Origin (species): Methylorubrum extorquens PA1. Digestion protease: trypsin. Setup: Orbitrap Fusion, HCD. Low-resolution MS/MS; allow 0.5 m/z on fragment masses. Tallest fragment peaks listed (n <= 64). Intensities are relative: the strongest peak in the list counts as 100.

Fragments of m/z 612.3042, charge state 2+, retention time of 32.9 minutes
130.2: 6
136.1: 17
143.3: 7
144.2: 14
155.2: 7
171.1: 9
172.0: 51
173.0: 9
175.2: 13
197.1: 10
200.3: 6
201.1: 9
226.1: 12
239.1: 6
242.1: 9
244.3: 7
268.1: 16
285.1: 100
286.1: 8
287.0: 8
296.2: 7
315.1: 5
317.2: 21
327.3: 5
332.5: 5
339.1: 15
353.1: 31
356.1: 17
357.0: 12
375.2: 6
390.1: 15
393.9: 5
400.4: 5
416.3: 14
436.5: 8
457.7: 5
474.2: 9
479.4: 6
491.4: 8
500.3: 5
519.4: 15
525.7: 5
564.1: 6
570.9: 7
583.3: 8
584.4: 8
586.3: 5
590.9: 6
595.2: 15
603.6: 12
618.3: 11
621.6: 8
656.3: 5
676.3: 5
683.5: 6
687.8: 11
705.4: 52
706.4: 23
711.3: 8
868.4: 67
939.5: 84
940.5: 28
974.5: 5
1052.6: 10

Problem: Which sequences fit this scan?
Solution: NGIAYSVEQSR 0.99

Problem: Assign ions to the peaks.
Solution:
136.1 imm. Y
144.2 a2
155.2 b2-17
172.0 b2
175.2 y1
244.3 y2-18
268.1 b3-17
285.1 b3
339.1 b4-17
353.1 y6^2+
356.1 b4
390.1 y3
519.4 y4 or b5
603.6 p-18^2+
618.3 y5
705.4 y6
706.4 y6 isotope
868.4 y7
939.5 y8
940.5 y8 isotope
1052.6 y9

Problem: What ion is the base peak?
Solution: Assignment for m/z 285.1: b3, i.e. the first 3 residues (NGI), charge 1+.